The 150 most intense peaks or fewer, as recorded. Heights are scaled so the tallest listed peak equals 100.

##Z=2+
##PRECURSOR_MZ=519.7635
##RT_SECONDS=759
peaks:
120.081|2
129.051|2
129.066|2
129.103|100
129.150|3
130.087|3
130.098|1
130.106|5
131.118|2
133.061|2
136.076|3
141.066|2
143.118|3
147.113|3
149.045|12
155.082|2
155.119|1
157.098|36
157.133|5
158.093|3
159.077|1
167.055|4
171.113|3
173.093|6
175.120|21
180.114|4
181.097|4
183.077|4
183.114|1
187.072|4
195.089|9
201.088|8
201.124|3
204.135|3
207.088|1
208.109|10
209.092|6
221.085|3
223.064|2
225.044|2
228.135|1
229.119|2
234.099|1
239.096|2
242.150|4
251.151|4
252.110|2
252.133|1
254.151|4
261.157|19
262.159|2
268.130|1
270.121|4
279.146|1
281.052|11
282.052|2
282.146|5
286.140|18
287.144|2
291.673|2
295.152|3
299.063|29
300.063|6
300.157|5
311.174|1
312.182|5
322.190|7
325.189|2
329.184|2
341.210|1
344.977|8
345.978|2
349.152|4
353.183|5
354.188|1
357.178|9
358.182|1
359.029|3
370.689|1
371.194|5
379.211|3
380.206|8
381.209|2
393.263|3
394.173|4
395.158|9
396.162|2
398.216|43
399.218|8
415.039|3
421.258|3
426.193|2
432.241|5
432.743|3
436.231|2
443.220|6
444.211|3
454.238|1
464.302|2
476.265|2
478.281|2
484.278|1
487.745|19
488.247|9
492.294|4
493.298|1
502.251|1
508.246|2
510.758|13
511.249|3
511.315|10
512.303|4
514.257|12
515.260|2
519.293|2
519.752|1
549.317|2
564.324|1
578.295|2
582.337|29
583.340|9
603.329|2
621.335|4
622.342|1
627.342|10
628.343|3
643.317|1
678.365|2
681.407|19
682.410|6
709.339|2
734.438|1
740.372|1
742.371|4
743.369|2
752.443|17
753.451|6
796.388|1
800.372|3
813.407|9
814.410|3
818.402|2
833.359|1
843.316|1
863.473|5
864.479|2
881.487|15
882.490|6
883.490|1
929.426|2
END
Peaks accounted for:
175.120 y1+ +R
312.182 y2+ +H
443.220 y3+ +M
514.257 y4+ +A
627.342 y5+ +L
742.371 y6+ +D
813.407 y7+ +A
158.093 y1-NH3+
295.152 y2-NH3+
426.193 y3-NH3+
796.388 y7-NH3+
208.109 b2-H2O+
209.092 b2-NH3+
279.146 b3-H2O+
394.173 b4-H2O+
395.158 b4-NH3+
508.246 b5-NH3+
578.295 b6-H2O+
709.339 b7-H2O+
510.758 p-H2O++
511.249 p-NH3++
396.162 b4-NH3+ M+1
515.260 y4+ M+1
628.343 y5+ M+1
743.369 y6+ M+1
814.410 y7+ M+1
Suggested sequence: QPADLAMHR
Confidence: 0.99
Matched intensity: 16% | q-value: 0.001 | Protein match: Zinc finger protein 668 (ZNF668, Q96K58) | Protein's organism: Homo sapiens

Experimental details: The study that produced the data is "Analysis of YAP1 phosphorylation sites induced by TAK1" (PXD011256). Species sampled: Homo sapiens. Sample conditions: strain: HEK293T; material: cells; genotype: Flag-YAP with HA-TAK1 overexpression; extract: anti-Flag immunoprecipitate (YAP). Protein digestion was performed with trypsin. Precursors were fragmented using HCD; instrument: LTQ Orbitrap Elite.